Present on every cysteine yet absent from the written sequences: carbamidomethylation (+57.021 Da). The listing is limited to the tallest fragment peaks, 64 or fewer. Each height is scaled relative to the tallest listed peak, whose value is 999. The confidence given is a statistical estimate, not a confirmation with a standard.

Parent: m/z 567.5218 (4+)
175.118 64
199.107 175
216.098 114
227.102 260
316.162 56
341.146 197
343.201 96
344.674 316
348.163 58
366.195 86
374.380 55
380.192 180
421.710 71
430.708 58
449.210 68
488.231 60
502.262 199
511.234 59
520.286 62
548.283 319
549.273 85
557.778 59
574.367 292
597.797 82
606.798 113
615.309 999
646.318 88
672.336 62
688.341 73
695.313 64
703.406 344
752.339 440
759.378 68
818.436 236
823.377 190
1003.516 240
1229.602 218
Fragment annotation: 199.107 [int PE-CO], 216.098 [int TN], 227.102 [int PE], 341.146 [int NPE], 343.201 [y6-H2O++], 348.163 [b5++], 449.210 [b3+], 502.262 [y9++], 520.286 [a4+], 548.283 [b4+], 557.778 [y10-H2O++], 574.367 [y5+], 606.798 [y11-NH3++], 615.309 [y11++], 672.336 [y12++], 688.341 [b6-CH4SO+], 695.313 [b5+], 703.406 [y6+], 752.339 [b6+], 759.378 [b7-CH4SO+], 818.436 [y7+], 823.377 [b7+], 1003.516 [y9+], 1229.602 [y11+]
Possible sequences:
* YREVM(ox)GATNPENADEGTIRK (0.99)
Mods: oxidation on M5
Molecular formula: C93H151N29O35S
Theoretical neutral mass: 2266.0648 Da
Error: -3.0 ppm
Backbone bonds with an ion: 11 of 19
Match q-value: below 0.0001
Protein: Nucleoside diphosphate kinase (ndk, B8GW43)
Residues: 85-104
Species: Caulobacter vibrioides
Precursor neutral mass: 2266.058 Da

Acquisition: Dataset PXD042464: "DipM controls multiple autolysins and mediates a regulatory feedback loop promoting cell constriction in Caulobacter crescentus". Source organism: Caulobacter vibrioides. Formaldehyde-crosslinked cells grown in M2G with xylose were lysed (French press, Triton X-100), anti-FLAG magnetic bead pull-down, on-bead trypsin digestion, C18 cleanup, LC-MS/MS on Q Exactive Plus. Conditions of this sample: strain: NA1000 derivative; material: cells; extract: anti-FLAG co-immunoprecipitation after formaldehyde crosslinking. The proteins underwent trypsin digestion. Instrument: Q Exactive Plus, HCD.